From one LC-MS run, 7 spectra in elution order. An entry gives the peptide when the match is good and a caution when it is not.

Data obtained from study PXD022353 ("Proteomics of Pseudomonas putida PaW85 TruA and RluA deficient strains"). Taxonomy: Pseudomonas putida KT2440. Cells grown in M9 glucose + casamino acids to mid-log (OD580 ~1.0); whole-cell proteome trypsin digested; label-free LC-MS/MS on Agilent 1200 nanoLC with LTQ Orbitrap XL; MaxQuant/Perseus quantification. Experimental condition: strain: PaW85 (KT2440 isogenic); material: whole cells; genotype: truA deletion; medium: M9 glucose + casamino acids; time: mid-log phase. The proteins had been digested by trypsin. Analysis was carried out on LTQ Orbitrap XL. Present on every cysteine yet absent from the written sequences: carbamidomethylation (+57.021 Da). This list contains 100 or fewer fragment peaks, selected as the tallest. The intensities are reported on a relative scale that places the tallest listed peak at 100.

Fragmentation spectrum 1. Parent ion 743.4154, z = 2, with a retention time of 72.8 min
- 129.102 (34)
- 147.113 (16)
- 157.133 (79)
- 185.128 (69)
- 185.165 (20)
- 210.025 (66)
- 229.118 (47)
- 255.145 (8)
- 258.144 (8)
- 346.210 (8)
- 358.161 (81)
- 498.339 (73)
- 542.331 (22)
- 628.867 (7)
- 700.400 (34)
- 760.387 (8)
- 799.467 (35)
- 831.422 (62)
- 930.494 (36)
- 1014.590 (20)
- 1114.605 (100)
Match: VEELSKVSAPVAQK via the M+1 peak
P(correct): 90%
Theoretical neutral mass: 1483.8246 Da
Bond coverage: 8 of 13
Source protein: Chaperone protein DnaK (dnaK, Q88DU2)
Assigned peaks: y1-H2O (129.102), y1 (147.113), b2 (229.118), y2-NH3 (258.144), y3 (346.210), b3 (358.161), y5 (542.331), y12++ (628.867), y7 (700.400), y8 (799.467), y10 (1014.590)

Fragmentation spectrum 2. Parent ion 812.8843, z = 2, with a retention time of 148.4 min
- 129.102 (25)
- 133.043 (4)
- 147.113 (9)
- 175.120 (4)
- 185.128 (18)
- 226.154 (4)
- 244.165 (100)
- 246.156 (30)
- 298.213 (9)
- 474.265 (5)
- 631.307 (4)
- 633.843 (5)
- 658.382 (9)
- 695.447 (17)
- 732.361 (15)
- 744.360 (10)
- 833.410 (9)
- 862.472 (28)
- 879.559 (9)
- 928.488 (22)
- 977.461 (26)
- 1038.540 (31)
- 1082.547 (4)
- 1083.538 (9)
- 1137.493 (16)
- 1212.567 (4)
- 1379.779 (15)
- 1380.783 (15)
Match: TTNDDSQGFAILDAR via the M+1 peak
P(correct): 90%
Theoretical neutral mass: 1622.7536 Da
Bond coverage: 5 of 14
Source protein: Agmatinase (speB, Q88KU3)
Assigned peaks: y1 (175.120), y2 (246.156), y4 (474.265), y6 (658.382), y8 (862.472)

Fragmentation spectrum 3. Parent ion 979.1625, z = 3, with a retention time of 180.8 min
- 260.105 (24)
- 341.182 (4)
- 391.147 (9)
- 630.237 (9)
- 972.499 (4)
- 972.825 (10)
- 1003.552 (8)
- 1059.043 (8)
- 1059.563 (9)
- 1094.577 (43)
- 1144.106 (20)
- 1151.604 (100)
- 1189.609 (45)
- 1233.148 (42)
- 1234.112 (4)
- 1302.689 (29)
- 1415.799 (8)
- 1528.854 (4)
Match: QMMQQVADTDASVLILGESGTGKEVVAR via the M+2 peak
P(correct): 90%
Theoretical neutral mass: 2932.4634 Da
Bond coverage: 10 of 27
Source protein: Transcriptional regulator FleQ (fleQ, Q88ET0)
Assigned peaks: b2 (260.105), b3 (391.147), b5-NH3 (630.237), parent-H2O+++ (972.499), parent-NH3+++ (972.825), y10 (1003.552), y21++ (1059.043), y22++ (1094.577), y23++ (1144.106), y12 (1189.609), y13 (1302.689), y14 (1415.799), y15 (1528.854)

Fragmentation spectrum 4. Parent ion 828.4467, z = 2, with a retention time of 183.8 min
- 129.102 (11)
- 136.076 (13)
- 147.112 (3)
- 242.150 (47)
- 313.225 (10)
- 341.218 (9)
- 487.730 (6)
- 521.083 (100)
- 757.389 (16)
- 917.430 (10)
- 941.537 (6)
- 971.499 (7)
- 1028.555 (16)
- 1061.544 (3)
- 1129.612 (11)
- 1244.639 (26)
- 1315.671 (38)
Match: AGLVADTSISLN(-17.03)GVEVK
P(correct): 35%
Assigned peaks: y1-H2O (129.102), y1 (147.112), b3 (242.150), a4 (313.225), b4 (341.218), y9 (941.537), b11 (1028.555), y11 (1129.612), y12 (1244.639), y13 (1315.671)

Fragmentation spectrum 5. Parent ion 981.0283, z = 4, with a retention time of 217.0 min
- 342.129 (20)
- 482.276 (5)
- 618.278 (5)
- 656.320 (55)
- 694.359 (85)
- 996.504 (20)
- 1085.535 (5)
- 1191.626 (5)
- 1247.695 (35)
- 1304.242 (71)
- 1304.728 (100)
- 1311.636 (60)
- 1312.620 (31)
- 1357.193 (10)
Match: KGTQPNLEQPLGGGPEINLRLPALIPEDYLPDVHAR via the M+3 peak
P(correct): 60%
Assigned peaks: int PED (342.129), y4 (482.276), int PEDYL (618.278), y11++ (656.320), y6 (694.359), b9 (996.504), y9 (1085.535), b24++ (1247.695), b25++ (1304.242), y11 (1311.636)

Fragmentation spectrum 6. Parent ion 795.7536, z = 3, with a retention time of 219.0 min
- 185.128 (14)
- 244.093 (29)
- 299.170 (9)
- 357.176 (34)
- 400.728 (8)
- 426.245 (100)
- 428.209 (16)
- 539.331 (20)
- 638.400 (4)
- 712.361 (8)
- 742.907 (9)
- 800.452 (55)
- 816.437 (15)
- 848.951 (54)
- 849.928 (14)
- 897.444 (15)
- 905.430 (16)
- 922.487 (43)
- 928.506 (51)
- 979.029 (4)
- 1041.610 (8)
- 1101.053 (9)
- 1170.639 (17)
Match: ALNELFPDWKELGAPLNTEVK via the M+1 peak
P(correct): 99%
Theoretical neutral mass: 2383.2424 Da
Bond coverage: 10 of 20
Source protein: Electron transfer flavoprotein-ubiquinone oxidoreductase (PP_4203, Q88F95)
Assigned peaks: b2 (185.128), int NE (244.093), b3 (299.170), int LNE (357.176), y7++ (400.728), b4 (428.209), y13++ (742.907), y7 (800.452), y15++ (848.951), y16++ (922.487), y9 (928.506), y17++ (979.029), y10 (1041.610), y11 (1170.639)

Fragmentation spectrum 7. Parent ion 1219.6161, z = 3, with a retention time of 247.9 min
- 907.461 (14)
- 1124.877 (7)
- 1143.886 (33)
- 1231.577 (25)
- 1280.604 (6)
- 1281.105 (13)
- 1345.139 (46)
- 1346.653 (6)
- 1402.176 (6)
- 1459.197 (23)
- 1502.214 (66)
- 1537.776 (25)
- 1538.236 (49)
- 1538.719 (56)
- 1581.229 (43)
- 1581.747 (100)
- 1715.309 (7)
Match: ILGPISASNIEVDMIVQNVAHDNTTDFTFTVHR via the M+2 peak
P(correct): 50%
Assigned peaks: y7 (907.461), y22++ (1280.604), y22++ M+1 (1281.105), y23++ (1345.139), y26++ (1502.214), y28++ (1581.229)